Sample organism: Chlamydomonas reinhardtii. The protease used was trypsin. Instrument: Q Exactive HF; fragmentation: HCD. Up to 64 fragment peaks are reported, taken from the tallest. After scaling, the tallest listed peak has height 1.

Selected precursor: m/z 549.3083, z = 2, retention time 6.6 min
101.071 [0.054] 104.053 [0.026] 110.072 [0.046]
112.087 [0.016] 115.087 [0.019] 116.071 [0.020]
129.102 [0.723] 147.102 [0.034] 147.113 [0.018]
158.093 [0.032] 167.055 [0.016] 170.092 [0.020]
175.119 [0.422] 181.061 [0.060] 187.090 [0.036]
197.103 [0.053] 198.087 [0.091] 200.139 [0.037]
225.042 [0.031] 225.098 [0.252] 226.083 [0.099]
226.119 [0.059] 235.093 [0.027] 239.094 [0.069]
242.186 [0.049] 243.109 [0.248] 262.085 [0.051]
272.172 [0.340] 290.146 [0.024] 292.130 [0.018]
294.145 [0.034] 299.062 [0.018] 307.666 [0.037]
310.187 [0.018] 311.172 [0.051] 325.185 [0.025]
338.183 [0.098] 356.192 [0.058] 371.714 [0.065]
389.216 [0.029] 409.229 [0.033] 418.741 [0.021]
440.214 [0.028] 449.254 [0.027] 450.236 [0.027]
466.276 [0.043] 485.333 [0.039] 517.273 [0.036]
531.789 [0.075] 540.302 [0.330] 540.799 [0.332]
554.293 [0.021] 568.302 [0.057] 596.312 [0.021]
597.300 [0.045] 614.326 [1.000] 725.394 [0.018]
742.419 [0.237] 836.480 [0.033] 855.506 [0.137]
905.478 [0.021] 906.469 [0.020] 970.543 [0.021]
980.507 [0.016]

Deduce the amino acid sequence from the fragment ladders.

The precursor sits at m/z 549.3083 with charge 2+, so the neutral mass is 1096.602 Da.

From the C-terminus, the y series, with water plus one proton (19.018) as its origin:
y1 175.119: +156.101 = R
y2 290.146: +115.027 = D
y3 389.216: +99.070 = V
y4 517.273: +128.057 = Q
y5 614.326: +97.053 = P
y6 742.419: +128.093 = K
y7 855.506: +113.087 = L/I
Step from the final y ion to the whole peptide (MH+): 242.10 = maybe N + Q; order not shown

In the b series, reading runs from the N-terminus and begins at a proton (1.007):
b2 243.109: +242.102 = maybe N + Q; order not shown
b3 356.192: +113.083 = L/I

What the steps support is [242.102 Da]LKPQVDR; they leave the rest open. I and L are not distinguished.

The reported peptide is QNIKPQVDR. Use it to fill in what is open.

242.102 = QN (calculated 242.102)
The whole peptide comes to 1096.599 Da, against 1096.602 measured.

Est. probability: 99%
Annotated peaks: 175.119 = y1 | 290.146 = y2 | 389.216 = y3 | 517.273 = y4 | 614.326 = y5 | 307.666 = y5^2+ | 742.419 = y6 | 371.714 = y6^2+ | 855.506 = y7 | 243.109 = b2 | 356.192 = b3 | 158.093 = y1-17 | 596.312 = y5-18 | 597.300 = y5-17 | 725.394 = y6-17 | 225.098 = b2-18 | 226.083 = b2-17 | 338.183 = b3-18 | 466.276 = b4-18 | 905.478 = b8-18 | 906.469 = b8-17 | 101.071 = a1 | 540.302 = parent-18^2+ | 540.799 = parent-17^2+ | 226.119 = internal PQ | 242.186 = internal IK | 325.185 = internal PQV | 440.214 = internal PQVD | 112.087 = R-17 immonium